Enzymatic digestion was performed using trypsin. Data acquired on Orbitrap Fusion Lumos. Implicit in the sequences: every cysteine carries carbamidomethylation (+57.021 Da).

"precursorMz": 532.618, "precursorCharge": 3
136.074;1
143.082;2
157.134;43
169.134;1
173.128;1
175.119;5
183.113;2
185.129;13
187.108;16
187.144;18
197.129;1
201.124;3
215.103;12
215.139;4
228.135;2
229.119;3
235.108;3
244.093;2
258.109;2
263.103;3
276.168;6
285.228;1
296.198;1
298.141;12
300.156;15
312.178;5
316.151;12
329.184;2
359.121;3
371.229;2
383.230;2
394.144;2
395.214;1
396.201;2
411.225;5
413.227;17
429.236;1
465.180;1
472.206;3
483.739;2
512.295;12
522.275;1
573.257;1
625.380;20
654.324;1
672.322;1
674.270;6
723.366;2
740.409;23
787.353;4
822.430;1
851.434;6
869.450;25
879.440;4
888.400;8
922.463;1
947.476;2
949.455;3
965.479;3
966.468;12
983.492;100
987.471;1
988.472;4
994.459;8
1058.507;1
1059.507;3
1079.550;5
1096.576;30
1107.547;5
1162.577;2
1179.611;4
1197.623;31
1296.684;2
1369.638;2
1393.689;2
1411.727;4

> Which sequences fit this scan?
AIDVTINEDLVHTR
Confidence: high, 99%
Close rivals: none

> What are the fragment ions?
y1 +R at 175.119, y2 +T at 276.168, y3 +H at 413.227, y4 +V at 512.295, y5 +L at 625.380, y6 +D at 740.409, y7 +E at 869.450, y8 +N at 983.492, y9 +I at 1096.576, y10 +T at 1197.623, y11 +V at 1296.684, y12 +D at 1411.727, b2 +AI at 185.129, b3 +D at 300.156, y3-H2O at 395.214, y3-NH3 at 396.201, y7-H2O at 851.434, y8-H2O at 965.479, y8-NH3 at 966.468, y8-NH3²⁺ at 483.739, y9-NH3 at 1079.550, y10-H2O at 1179.611, a2 at 157.134, internal-VT-CO at 173.128, internal-VT-H2O at 183.113, internal-DV-CO at 187.108, internal-TI-CO at 187.144, internal-TI-H2O at 197.129, internal-VT at 201.124, internal-DV at 215.103, internal-TI at 215.139, internal-IN at 228.135, internal-ID at 229.119, internal-NE at 244.093, internal-DVT-H2O at 298.141, internal-DVT at 316.151, internal-TIN at 329.184, internal-NED at 359.121, internal-IDVT at 429.236, internal-INED at 472.206